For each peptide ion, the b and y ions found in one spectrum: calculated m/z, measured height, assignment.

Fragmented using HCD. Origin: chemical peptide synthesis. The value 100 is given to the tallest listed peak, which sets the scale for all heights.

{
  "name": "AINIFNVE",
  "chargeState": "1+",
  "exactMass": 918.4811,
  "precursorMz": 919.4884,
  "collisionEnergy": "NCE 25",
  "productMz": [185.128, 299.171, 412.255, 508.240, 559.324, 673.367, 772.435],
  "abundance": [11.0, 64.0, 73.0, 14.0, 24.0, 26.0, 100.0],
  "ann": ["b2", "b3", "b4", "y4", "b5", "b6", "b7"]
}

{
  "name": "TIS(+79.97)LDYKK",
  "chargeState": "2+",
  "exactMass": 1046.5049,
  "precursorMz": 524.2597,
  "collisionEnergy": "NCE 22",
  "productMz": [147.113, 215.139, 275.208, 382.137, 417.194, 438.271, 473.736, 553.298, 610.248, 666.382, 833.380, 901.407],
  "abundance": [12.0, 44.0, 4.0, 6.0, 23.0, 14.0, 7.0, 13.0, 8.0, 11.0, 100.0, 3.0],
  "ann": ["y1", "b2", "y2", "b3", "y6^2", "y3", "y7^2", "y4", "b5", "y5", "y6", "b7"]
}

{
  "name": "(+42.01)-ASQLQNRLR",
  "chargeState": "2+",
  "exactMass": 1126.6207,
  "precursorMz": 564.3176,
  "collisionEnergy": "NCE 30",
  "productMz": [175.119, 201.087, 279.677, 288.203, 329.146, 343.706, 400.248, 420.720, 442.230, 444.304, 464.278, 507.794, 558.347, 686.406, 799.490, 840.432, 953.516],
  "abundance": [100.0, 17.0, 3.0, 23.0, 50.0, 5.0, 13.0, 4.0, 28.0, 5.0, 11.0, 31.0, 7.0, 9.0, 12.0, 32.0, 32.0],
  "ann": ["y1", "b2", "y4^2", "y2", "b3", "y5^2", "y6^2", "b7^2", "b4", "y3", "y7^2", "y8^2", "y4", "y5", "y6", "b7", "b8"]
}

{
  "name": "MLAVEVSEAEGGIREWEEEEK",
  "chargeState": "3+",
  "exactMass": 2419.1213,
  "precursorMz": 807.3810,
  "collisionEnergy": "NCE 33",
  "productMz": [147.113, 245.132, 276.155, 316.169, 405.198, 415.237, 534.241, 544.280, 663.283, 681.320, 745.842, 781.360, 845.881, 849.362, 889.397, 938.932, 1003.453, 1052.987, 1088.506, 1134.506, 1490.676, 1561.713, 1777.787],
  "abundance": [36.0, 100.0, 29.0, 91.0, 15.0, 10.0, 16.0, 4.0, 5.0, 11.0, 5.0, 23.0, 13.0, 5.0, 41.0, 43.0, 38.0, 19.0, 30.0, 5.0, 14.0, 12.0, 17.0],
  "ann": ["y1", "b2", "y2", "b3", "y3", "b4", "y4", "b5", "y5", "y11^2", "y12^2", "y13^2", "y14^2", "y6", "y15^2", "y16^2", "y17^2", "y18^2", "y19^2", "y8", "y12", "y13", "y15"]
}

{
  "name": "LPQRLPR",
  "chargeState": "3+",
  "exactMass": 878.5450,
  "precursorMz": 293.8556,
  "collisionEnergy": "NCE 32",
  "productMz": [175.119, 248.156, 271.182, 272.172, 335.211, 383.738, 385.256, 495.304, 541.357],
  "abundance": [66.0, 4.0, 9.0, 31.0, 48.0, 100.0, 24.0, 8.0, 5.0],
  "ann": ["y1", "b4^2", "y4^2", "y2", "y5^2", "y6^2", "y3", "b4", "y4"]
}

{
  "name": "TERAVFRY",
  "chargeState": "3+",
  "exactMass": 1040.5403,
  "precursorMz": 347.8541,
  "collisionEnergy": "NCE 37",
  "productMz": [182.081, 194.103, 229.622, 231.098, 338.182, 387.199, 406.232, 458.236, 470.754, 485.251, 557.304, 584.319, 655.356],
  "abundance": [13.0, 9.0, 1.0, 6.0, 30.0, 52.0, 33.0, 14.0, 51.0, 100.0, 6.0, 25.0, 39.0],
  "ann": ["y1", "b3^2", "b4^2", "b2", "y2", "b3", "y6^2", "b4", "y7^2", "y3", "b5", "y4", "y5"]
}

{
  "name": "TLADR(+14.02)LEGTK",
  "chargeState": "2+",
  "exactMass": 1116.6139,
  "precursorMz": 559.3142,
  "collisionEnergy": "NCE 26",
  "productMz": [147.113, 215.139, 248.160, 286.176, 305.182, 359.216, 401.203, 416.730, 434.225, 452.248, 486.261, 508.790, 547.309, 571.320, 684.404, 717.425, 813.446, 832.452, 870.468, 903.489, 971.516],
  "abundance": [54.0, 58.0, 16.0, 7.0, 85.0, 19.0, 25.0, 3.0, 12.0, 47.0, 6.0, 33.0, 7.0, 9.0, 14.0, 41.0, 85.0, 18.0, 29.0, 100.0, 80.0],
  "ann": ["y1", "b2", "y2", "b3", "y3", "y6^2", "b4", "y7^2", "y4", "y8^2", "b9^2", "y9^2", "y5", "b5", "b6", "y6", "b7", "y7", "b8", "y8", "b9"]
}

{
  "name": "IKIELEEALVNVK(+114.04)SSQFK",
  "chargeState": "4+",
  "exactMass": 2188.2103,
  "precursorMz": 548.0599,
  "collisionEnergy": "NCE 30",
  "productMz": [147.113, 242.186, 242.660, 294.181, 299.202, 355.270, 363.723, 384.212, 419.725, 422.240, 428.245, 463.763, 469.259, 484.313, 509.272, 520.305, 526.280, 569.309, 575.814, 596.304, 597.397, 626.861, 632.356, 667.875, 692.716, 726.440, 732.396, 796.918, 838.442, 853.460, 855.482, 926.519, 937.510, 1039.603, 1051.553, 1138.672, 1150.621, 1263.706],
  "abundance": [15.0, 14.0, 2.0, 20.0, 4.0, 6.0, 10.0, 1.0, 16.0, 7.0, 10.0, 6.0, 26.0, 28.0, 26.0, 2.0, 41.0, 2.0, 52.0, 100.0, 19.0, 2.0, 30.0, 24.0, 8.0, 22.0, 17.0, 3.0, 70.0, 3.0, 20.0, 27.0, 25.0, 10.0, 53.0, 3.0, 14.0, 3.0],
  "ann": ["y1", "b2", "b4^2", "y2", "b5^2", "b3", "b6^2", "y9^3", "y6^2", "y3", "b7^2", "b8^2", "y7^2", "b4", "y4", "b9^2", "y8^2", "y14^3", "y9^2", "y5", "b5", "b11^2", "y10^2", "y11^2", "y17^3", "b6", "y12^2", "y13^2", "y6", "y14^2", "b7", "b8", "y7", "b9", "y8", "b10", "y9", "y10"]
}